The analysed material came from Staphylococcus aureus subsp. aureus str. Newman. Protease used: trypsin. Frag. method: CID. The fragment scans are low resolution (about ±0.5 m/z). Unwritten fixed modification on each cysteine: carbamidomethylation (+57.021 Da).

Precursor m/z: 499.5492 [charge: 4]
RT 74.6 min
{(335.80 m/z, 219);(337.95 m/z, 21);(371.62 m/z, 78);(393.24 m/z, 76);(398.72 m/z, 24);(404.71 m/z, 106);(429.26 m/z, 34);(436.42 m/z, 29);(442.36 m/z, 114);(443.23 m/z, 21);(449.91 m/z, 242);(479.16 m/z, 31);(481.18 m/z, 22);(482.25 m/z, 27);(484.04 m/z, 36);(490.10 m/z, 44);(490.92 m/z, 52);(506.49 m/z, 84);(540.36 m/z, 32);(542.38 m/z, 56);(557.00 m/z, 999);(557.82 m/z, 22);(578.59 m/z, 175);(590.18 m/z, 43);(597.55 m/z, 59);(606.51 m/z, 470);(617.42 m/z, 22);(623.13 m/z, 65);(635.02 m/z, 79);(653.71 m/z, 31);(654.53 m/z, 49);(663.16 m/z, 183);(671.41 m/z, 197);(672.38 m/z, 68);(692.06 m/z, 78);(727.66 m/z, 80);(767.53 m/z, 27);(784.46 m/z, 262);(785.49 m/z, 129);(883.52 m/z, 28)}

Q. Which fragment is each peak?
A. 335.80 (y5++); 404.71 (y10+++); 429.26 (b4+); 442.36 (b8++ or y11+++); 449.91 (y7++); 506.49 (y8++); 557.00 (y9++); 606.51 (y10++); 663.16 (y11++); 671.41 (b6+); 672.38 (b6+ iso1); 727.66 (y12++ or b13++); 784.46 (b7+); 785.49 (y6+); 883.52 (b8+)

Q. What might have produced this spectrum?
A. KVNSLEIVTLLDKPNRR 99%

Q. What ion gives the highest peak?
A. You are looking at y9++ at m/z 557.00, which corresponds to the last 9 residues (TLLDKPNRR), charge 2+.

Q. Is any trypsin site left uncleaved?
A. 2 in total, after K1 and R16.